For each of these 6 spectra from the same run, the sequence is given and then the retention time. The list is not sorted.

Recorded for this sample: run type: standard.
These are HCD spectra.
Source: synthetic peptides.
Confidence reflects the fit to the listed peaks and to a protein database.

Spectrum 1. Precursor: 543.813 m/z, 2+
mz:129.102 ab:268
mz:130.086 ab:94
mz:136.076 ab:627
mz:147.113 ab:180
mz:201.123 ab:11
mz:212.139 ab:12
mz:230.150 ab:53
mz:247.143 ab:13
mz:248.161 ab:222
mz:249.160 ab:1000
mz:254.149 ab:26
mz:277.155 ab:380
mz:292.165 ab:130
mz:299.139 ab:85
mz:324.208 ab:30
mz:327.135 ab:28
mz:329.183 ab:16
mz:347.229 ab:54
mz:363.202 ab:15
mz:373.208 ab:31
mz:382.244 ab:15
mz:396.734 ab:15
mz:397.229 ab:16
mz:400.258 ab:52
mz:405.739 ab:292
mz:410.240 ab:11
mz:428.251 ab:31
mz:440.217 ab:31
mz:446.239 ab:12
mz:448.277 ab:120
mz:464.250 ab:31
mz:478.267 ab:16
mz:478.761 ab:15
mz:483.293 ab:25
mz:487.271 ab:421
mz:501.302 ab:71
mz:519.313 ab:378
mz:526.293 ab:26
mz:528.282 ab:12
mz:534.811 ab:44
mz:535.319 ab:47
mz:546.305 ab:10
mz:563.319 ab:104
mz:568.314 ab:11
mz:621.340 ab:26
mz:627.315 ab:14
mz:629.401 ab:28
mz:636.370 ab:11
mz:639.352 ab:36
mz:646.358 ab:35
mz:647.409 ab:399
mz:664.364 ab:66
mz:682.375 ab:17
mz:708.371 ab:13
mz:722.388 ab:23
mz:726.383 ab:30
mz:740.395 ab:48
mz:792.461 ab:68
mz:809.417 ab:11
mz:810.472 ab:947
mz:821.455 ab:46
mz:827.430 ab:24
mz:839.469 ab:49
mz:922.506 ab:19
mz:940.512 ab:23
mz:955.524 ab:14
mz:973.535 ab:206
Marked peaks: y1 +K at 147.113, y2 +T at 248.161, y3 +V at 347.229, y4 +T at 448.277, y5 +A at 519.313, y6 +K at 647.409, y6²⁺ at 324.208, y7 +Y at 810.472, y7²⁺ at 405.739, y8 +Y at 973.535, y8²⁺ at 487.271, b2 +LY at 277.155, b3 +Y at 440.217, b4 +K at 568.314, b5 +A at 639.352, b6 +T at 740.395, b7 +V at 839.469, b8 +T at 940.512, y1-H2O at 129.102, y1-NH3 at 130.086, y2-H2O at 230.150, y5-H2O at 501.302, y6-H2O at 629.401, y7-H2O at 792.461, y7-H2O²⁺ at 396.734, y7-NH3²⁺ at 397.229, y8-H2O at 955.524, y8-H2O²⁺ at 478.267, y8-NH3²⁺ at 478.761, b5-H2O at 621.340, b6-H2O at 722.388, b7-H2O at 821.455, b8-H2O at 922.506, a2 at 249.160, p-H2O²⁺ at 534.811, int. TV at 201.123, int. YK at 292.165, int. YY-CO at 299.139, int. YY at 327.135, int. YKA at 363.202, int. ATVT at 373.208, int. KATV at 400.258, int. YKAT at 464.250, imm(Y) at 136.076
Plausible peptides:
  LYYKATVTK: 99%
RT (min): 19.8

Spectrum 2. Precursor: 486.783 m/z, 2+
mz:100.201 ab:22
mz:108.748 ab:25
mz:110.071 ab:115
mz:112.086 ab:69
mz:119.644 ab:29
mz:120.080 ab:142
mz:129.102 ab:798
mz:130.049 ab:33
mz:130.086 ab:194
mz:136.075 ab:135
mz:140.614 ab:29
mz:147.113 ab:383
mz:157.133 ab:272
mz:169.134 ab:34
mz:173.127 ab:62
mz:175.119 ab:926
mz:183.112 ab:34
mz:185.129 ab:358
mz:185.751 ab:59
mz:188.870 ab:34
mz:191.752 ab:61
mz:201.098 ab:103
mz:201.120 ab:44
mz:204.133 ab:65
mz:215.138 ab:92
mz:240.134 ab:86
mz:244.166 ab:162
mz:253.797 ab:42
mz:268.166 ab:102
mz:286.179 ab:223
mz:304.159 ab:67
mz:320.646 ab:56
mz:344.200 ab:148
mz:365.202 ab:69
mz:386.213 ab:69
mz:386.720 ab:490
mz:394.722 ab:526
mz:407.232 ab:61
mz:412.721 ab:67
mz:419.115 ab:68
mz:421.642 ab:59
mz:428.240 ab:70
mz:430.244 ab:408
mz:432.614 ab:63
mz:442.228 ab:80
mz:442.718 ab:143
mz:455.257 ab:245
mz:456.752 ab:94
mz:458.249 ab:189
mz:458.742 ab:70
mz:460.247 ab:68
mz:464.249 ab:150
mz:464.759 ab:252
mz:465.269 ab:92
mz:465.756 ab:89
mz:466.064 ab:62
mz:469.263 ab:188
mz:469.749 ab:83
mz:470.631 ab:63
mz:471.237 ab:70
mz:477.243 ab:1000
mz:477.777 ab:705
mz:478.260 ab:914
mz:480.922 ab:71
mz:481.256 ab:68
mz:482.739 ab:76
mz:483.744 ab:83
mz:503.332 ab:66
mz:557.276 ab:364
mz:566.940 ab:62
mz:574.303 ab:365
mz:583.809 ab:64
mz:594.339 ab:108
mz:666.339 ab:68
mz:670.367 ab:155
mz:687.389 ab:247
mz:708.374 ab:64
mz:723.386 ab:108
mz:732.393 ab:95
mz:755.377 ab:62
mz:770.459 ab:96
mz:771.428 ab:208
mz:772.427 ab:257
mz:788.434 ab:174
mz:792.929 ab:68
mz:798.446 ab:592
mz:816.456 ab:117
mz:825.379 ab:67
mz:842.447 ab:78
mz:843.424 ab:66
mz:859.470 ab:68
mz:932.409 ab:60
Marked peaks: y1 +R at 175.119, y2 +E at 304.159, y5 +GGR at 574.303, y6 +L at 687.389, y6²⁺ at 344.200, y7 +T at 788.434, y7²⁺ at 394.722, y8 +A at 859.470, y8²⁺ at 430.244, b2 +LA at 185.129, b3 +T at 286.179, b8 at 798.446, y5-NH3 at 557.276, y6-NH3 at 670.367, y7-NH3²⁺ at 386.213, y8-NH3 at 842.447, b3-H2O at 268.166, a2 at 157.133, p-H2O²⁺ at 477.777, p-NH3²⁺ at 478.260, int. TL at 215.138, imm(R-NH3) at 112.086
Plausible peptides:
  LATLGGRER: 99%
RT (min): 17.2

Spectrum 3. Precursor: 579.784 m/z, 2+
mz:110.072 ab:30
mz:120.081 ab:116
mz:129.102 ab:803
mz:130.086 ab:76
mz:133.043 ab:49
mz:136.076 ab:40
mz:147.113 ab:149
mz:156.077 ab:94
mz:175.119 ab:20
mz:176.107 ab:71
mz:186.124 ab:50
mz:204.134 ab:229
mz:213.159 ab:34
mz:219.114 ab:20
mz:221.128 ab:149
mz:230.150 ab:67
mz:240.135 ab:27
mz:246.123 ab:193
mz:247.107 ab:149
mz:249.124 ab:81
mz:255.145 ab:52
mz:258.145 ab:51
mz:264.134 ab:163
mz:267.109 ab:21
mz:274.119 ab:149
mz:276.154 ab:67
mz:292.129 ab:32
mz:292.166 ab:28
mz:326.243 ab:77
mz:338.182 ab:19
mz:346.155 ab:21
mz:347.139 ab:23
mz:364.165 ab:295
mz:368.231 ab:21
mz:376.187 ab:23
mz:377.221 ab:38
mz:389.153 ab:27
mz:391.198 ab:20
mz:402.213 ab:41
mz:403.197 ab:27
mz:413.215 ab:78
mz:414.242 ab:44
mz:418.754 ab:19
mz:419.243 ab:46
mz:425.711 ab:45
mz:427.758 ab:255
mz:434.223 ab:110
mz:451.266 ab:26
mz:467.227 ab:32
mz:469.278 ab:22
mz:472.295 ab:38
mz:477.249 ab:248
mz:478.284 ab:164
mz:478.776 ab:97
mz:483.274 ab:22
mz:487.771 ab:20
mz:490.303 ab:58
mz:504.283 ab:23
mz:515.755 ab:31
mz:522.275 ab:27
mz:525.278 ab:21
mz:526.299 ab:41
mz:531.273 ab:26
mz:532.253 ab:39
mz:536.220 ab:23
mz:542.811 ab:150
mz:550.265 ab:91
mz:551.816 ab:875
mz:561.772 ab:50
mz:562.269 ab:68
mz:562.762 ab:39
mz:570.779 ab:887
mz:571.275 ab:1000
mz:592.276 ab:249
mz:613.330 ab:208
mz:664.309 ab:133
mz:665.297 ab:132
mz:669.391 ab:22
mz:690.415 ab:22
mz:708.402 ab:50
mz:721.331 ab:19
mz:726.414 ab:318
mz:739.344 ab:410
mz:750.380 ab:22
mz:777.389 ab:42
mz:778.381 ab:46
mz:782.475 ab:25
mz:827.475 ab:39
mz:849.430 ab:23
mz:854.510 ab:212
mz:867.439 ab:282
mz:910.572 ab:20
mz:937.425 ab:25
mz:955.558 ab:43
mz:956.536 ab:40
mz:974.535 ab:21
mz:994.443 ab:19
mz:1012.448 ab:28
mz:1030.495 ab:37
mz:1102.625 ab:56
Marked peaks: y1 +K at 147.113, y2 +G at 204.134, y3 +C[Carbamidomethyl] at 364.165, y4 +I at 477.249, y5 +D at 592.276, y6 +F at 739.344, y7 +K at 867.439, y7²⁺ at 434.223, y8 +Y at 1030.495, y8²⁺ at 515.755, b2 +QY at 292.129, b8 at 1012.448, y1-H2O at 129.102, y1-NH3 at 130.086, y2-H2O at 186.124, y3-H2O at 346.155, y3-NH3 at 347.139, y6-H2O at 721.331, y7-H2O at 849.430, y7-NH3²⁺ at 425.711, b2-H2O at 274.119, b3-H2O at 402.213, b3-NH3 at 403.197, b4-NH3 at 550.265, b5-H2O at 664.309, b5-NH3 at 665.297, b6-H2O at 777.389, b6-NH3 at 778.381, b7-H2O at 937.425, b8-H2O at 994.443, a2 at 264.134, p-H2O²⁺ at 570.779, p-NH3²⁺ at 571.275, int. YK at 292.166, int. FDI at 376.187, int. KFD at 391.198, int. KFDI at 504.283, int. FDIC[Carbamidomethyl] at 536.220, imm(F) at 120.081, imm(C(cam)) at 133.043, imm(Y) at 136.076
Plausible peptides:
  QYKFDIC[Carbamidomethyl]GK: 99%
RT (min): 28.1

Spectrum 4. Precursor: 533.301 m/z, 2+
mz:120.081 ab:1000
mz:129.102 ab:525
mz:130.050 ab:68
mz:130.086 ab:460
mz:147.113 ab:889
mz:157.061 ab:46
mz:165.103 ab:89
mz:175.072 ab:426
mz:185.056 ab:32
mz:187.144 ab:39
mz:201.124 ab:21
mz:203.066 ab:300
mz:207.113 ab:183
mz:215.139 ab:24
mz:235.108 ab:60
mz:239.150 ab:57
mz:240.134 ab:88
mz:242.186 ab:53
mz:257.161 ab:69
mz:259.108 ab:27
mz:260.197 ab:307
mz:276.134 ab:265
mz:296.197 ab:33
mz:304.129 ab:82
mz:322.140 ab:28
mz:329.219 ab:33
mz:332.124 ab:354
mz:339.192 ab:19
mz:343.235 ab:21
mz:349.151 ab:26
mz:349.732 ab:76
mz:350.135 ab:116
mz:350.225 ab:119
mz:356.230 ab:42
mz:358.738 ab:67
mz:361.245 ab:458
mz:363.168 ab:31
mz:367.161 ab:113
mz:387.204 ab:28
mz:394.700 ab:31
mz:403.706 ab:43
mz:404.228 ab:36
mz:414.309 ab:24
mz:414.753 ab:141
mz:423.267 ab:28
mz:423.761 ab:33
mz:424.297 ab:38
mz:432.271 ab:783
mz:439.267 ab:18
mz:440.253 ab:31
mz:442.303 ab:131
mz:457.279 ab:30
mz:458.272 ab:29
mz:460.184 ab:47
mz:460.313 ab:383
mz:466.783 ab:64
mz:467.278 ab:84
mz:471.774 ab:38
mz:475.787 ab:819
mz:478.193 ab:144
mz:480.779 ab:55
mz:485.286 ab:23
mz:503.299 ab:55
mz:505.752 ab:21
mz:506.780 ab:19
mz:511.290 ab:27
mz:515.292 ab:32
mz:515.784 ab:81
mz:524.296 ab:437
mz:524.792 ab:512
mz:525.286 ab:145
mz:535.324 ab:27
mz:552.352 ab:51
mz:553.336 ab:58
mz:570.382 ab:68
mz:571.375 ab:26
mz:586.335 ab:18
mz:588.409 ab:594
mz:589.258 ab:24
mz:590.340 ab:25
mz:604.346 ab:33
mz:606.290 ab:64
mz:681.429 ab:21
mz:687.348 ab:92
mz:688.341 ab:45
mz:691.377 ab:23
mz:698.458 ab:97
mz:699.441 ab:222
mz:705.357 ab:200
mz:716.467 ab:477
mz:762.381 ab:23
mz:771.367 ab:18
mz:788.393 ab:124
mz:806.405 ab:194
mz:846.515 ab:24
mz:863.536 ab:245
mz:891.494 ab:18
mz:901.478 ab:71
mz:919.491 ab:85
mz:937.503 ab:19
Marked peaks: y1 +K at 147.113, y2 +L at 260.197, y3 +T at 361.245, y4 +V at 460.313, y5 +K at 588.409, y6 +Q at 716.467, y6²⁺ at 358.738, y7 +F at 863.536, y7²⁺ at 432.271, y8²⁺ +S at 475.787, b2 +DS at 203.066, b3 +F at 350.135, b4 +Q at 478.193, b5 +K at 606.290, b6 +V at 705.357, b7 +T at 806.405, b7²⁺ at 403.706, b8 +L at 919.491, y1-H2O at 129.102, y1-NH3 at 130.086, y2-H2O at 242.186, y3-H2O at 343.235, y4-H2O at 442.303, y6-H2O at 698.458, y6-NH3 at 699.441, y6-H2O²⁺ at 349.732, y6-NH3²⁺ at 350.225, y7-NH3 at 846.515, y7-H2O²⁺ at 423.267, y7-NH3²⁺ at 423.761, y8-H2O²⁺ at 466.783, y8-NH3²⁺ at 467.278, b2-H2O at 185.056, b3-H2O at 332.124, b4-H2O at 460.184, b5-NH3 at 589.258, b6-H2O at 687.348, b7-H2O at 788.393, b7-H2O²⁺ at 394.700, b8-H2O at 901.478, a2 at 175.072, a3 at 322.140, a8 at 891.494, p-H2O²⁺ at 524.296, p-NH3²⁺ at 524.792, int. TL-CO at 187.144, int. VT at 201.124, int. SF-CO at 207.113, int. TL at 215.139, int. SF at 235.108, int. QK at 257.161, int. FQ at 276.134, int. KVT at 329.219, int. QKV at 356.230, int. SFQ at 363.168, int. FQK at 404.228, int. QKVT at 457.279, int. FQKV at 503.299, imm(F) at 120.081
Plausible peptides:
  DSFQKVTLK: 99%
RT (min): 24.9

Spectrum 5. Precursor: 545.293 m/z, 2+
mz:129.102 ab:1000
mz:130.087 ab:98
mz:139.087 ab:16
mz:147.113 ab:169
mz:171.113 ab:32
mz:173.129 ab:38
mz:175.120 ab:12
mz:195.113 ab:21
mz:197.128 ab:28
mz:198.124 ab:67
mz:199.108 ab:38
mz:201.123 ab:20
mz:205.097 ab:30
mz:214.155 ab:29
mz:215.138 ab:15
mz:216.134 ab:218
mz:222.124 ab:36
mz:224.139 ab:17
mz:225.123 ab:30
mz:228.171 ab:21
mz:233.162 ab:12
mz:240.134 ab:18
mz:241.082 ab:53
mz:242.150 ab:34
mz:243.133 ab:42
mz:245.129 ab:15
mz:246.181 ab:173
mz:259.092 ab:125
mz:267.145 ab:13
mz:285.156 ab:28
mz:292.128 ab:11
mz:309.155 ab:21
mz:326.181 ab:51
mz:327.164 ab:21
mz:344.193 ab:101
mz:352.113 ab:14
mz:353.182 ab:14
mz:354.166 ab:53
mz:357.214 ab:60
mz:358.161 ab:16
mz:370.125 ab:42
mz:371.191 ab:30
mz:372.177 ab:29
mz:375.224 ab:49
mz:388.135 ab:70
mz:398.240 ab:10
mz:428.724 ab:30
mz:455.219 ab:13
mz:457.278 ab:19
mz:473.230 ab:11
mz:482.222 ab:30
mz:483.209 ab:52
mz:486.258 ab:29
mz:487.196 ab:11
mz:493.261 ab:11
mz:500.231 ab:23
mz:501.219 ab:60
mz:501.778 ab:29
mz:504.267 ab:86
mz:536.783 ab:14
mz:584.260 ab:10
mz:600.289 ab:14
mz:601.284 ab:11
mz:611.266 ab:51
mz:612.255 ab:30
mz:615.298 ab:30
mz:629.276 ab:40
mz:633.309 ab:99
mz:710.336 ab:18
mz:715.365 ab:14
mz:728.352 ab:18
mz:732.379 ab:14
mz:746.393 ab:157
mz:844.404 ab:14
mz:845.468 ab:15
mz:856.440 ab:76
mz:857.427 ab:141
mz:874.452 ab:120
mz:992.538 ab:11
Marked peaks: y1 +K at 147.113, y2 +V at 246.181, y3 +E at 375.224, y4 +E at 504.267, y5 +E at 633.309, y6 +L at 746.393, y7 +Q at 874.452, y8²⁺ +K at 501.778, b2 +SK at 216.134, b3 +Q at 344.193, b4 +L at 457.278, b6 +EE at 715.365, b7 +E at 844.404, y1-H2O at 129.102, y1-NH3 at 130.087, y2-H2O at 228.171, y3-H2O at 357.214, y4-H2O at 486.258, y5-H2O at 615.298, y7-H2O at 856.440, y7-NH3 at 857.427, y7-H2O²⁺ at 428.724, y8-NH3²⁺ at 493.261, b2-H2O at 198.124, b2-NH3 at 199.108, b3-H2O at 326.181, b3-NH3 at 327.164, p-NH3²⁺ at 536.783, int. QL-CO at 214.155, int. LE-CO at 215.138, int. LE-H2O at 225.123, int. EE-H2O at 241.082, int. QL at 242.150, int. LE at 243.133, int. EE at 259.092, int. QLE-H2O at 353.182, int. LEE-H2O at 354.166, int. EEV at 358.161, int. EEE-H2O at 370.125, int. QLE at 371.191, int. LEE at 372.177, int. EEE at 388.135, int. LEEE at 501.219
Plausible peptides:
  SKQLEEEVK: 99%
RT (min): 22.6

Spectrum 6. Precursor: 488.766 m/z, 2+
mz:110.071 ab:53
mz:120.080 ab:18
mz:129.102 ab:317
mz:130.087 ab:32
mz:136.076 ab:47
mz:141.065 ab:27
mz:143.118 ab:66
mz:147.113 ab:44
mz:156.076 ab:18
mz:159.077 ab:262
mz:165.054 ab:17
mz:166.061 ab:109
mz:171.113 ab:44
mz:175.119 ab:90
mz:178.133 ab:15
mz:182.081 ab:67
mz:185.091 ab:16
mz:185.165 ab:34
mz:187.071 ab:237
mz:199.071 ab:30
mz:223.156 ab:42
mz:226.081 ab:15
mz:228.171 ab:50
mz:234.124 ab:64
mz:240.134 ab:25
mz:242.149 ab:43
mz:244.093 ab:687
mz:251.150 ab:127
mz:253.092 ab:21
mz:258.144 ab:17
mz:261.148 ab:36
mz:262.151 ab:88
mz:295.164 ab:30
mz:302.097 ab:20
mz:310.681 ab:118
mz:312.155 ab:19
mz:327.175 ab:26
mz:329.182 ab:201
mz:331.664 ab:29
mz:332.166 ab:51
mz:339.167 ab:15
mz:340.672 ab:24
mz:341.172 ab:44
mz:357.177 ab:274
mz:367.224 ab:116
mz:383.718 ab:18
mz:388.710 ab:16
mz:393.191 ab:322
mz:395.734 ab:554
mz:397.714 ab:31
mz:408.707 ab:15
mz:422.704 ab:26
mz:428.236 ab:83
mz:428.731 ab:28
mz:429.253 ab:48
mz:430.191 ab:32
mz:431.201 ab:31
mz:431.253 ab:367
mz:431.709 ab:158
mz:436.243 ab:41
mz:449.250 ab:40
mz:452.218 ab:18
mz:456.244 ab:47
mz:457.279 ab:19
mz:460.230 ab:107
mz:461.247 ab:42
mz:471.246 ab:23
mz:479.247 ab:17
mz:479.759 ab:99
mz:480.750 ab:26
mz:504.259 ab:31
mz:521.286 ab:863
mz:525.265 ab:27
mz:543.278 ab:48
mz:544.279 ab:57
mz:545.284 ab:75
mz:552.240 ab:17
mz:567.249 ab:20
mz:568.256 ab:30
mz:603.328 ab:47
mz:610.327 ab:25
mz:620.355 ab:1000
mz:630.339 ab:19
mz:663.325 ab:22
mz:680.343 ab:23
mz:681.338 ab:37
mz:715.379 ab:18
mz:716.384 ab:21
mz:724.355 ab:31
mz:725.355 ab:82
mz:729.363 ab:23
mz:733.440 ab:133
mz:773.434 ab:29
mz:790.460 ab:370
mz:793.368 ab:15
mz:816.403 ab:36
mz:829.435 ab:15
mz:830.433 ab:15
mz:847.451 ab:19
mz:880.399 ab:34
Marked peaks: y1 +R at 175.119, y2 +S at 262.151, y3 +M at 393.191, y4 +K at 521.286, y4²⁺ at 261.148, y5 +V at 620.355, y5²⁺ at 310.681, y6 +L at 733.440, y6²⁺ at 367.224, y7 +G at 790.460, y7²⁺ at 395.734, y8²⁺ +A at 431.253, b2 +DA at 187.071, b3 +G at 244.093, b4 +L at 357.177, b5 +V at 456.244, b7 +KM at 715.379, y4-NH3 at 504.259, y5-NH3 at 603.328, y7-NH3 at 773.434, b3-H2O at 226.081, b4-H2O at 339.167, a2 at 159.077, a4 at 329.182, p-H2O²⁺ at 479.759, int. GL-CO at 143.118, int. GL at 171.113, int. VK at 228.171, int. AGL at 242.149
Plausible peptides:
  DAGLVKMSR: 99%
RT (min): 22.4